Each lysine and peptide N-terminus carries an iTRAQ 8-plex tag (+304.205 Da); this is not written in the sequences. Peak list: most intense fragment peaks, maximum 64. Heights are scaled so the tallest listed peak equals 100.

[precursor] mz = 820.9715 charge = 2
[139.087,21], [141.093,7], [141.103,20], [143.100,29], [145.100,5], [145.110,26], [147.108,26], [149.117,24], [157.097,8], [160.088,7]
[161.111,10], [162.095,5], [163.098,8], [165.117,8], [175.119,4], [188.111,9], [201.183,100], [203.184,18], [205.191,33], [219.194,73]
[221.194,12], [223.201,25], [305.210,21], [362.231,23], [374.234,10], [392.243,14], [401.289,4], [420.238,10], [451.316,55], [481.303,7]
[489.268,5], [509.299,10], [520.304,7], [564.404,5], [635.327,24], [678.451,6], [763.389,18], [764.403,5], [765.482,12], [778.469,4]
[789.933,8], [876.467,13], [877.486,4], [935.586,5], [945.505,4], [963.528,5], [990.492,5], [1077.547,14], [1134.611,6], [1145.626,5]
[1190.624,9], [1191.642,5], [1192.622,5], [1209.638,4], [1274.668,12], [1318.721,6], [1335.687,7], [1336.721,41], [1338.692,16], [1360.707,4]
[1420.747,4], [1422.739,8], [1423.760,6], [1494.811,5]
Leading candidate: SQDQISNIK [99%]
Explained intensity: 23%; Observed mass: 1639.928 Da
Fragment assignments:
| m/z | ion |
|---|---|
| 305.210 | tag ion |
| 374.234 | y4-18(2+) |
| 392.243 | b1 |
| 451.316 | y1 |
| 520.304 | b2 |
| 564.404 | y2 |
| 635.327 | b3 |
| 678.451 | y3 |
| 763.389 | b4 |
| 765.482 | y4 |
| 876.467 | b5 |
| 945.505 | b6-18 |
| 1077.547 | b7 |
| 1190.624 | b8 |

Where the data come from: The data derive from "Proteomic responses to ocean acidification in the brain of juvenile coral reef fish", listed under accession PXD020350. Sample source (organism): Acanthochromis polyacanthus. Conditions of this sample: material: whole brain; time: juvenile, 5 weeks old; extract: protein, tryptic peptides, SCX fractionated; mixed channels: control and elevated CO2 (short-term, long-term, inter-generational) for sensitive and tolerant parental phenotypes. Protease: trypsin. Instrument of acquisition: Q Exactive HF.